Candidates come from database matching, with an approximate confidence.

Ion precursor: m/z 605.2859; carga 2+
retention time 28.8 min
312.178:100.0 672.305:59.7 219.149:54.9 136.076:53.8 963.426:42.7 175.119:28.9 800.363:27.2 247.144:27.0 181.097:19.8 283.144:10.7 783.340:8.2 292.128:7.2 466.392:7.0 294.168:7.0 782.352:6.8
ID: VFYQGSTDHR
Match confidence: 99%
Molecular formula: C53H76N16O17
Monoisotopic mass: 1208.5574 Da
Precursor error: -0.2 ppm
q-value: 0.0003
Protein: glutathione-specific gamma-glutamylcyclotransferase (KK1_010613, A0A151TWM3)
Location: 319-328
Organism: Cajanus cajan
Precursor neutral mass: 1208.557 Da
Residues whose order the peaks leave open: V1-F2, G5-D8
Assigned peaks: 175.12 = y1, 312.18 = y2, 672.31 = y6, 800.36 = y7, 963.43 = y8, 247.14 = b2, 294.17 = y2-H2O, 782.35 = y7-H2O, 783.34 = y7-NH3, 219.15 = a2, 292.13 = internal YQ, 136.08 = imm(Y)

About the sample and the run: Organism(s): Cajanus cajan. Sample conditions: material: leaf. Proteins were digested with trypsin. Instrument: Q Exactive HF.